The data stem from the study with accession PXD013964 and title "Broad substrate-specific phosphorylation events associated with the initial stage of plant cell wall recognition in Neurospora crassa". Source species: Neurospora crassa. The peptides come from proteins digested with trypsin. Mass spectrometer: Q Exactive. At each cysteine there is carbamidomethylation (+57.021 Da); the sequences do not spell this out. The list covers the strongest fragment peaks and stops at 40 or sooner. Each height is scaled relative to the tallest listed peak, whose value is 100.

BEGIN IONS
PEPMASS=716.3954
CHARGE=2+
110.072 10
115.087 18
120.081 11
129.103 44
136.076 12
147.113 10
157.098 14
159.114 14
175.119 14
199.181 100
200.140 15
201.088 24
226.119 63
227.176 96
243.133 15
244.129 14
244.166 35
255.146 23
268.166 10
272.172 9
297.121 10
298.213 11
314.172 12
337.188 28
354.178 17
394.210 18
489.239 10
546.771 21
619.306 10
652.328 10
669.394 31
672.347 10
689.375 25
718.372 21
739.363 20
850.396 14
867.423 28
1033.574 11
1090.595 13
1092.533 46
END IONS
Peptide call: LIIPQQSSFSSPK (secure, 99%)
Modified residues: none
Calculated mass: 1430.7769 Da
Bond coverage: 7 of 12
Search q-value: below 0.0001
Residues the ladder does not order: P4-Q5, S8-S11
Matched peaks: immonium F (120.081); y1-H2O+ (129.103); y1+ (147.113); a2+ (199.181); int(PQ) (226.119); b2+ (227.176); y2+ (244.166); y3-NH3+ (314.172); int(PQQ) (354.178); y9-H2O++ (489.239); y10++ (546.771); y6+ (652.328); y7+ (739.363); y8-NH3+ (850.396); y8+ (867.423); y10+ (1092.533)